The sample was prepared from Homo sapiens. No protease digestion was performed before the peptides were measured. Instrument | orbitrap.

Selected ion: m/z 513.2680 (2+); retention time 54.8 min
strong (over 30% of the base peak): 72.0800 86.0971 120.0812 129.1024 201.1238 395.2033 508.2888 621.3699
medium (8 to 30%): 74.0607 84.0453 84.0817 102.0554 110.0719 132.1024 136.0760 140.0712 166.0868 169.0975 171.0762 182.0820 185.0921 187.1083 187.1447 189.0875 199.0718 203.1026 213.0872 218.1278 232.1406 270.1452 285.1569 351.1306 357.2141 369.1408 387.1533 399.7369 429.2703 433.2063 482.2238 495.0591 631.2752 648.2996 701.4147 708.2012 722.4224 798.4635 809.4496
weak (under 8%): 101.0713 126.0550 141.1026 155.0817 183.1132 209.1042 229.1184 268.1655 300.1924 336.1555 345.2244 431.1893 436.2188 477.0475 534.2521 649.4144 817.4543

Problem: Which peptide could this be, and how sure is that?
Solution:
#1 ESSTLIGRY	0.99

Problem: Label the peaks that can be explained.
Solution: 182.0820 = y1; 395.2033 = y3; 508.2888 = y4; 621.3699 = y5; 722.4224 = y6; 809.4496 = y7; 199.0718 = b2-H2O; 387.1533 = b4-H2O; 102.0554 = a1; 189.0875 = a2; 74.0607 = imm(T); 84.0453 = imm(E-H2O); 86.0971 = imm(L/I); 136.0760 = imm(Y)

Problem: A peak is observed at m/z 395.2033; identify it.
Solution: m/z 395.2033 is labelled y3, which refers to the last 3 residues (GRY), charge 1+.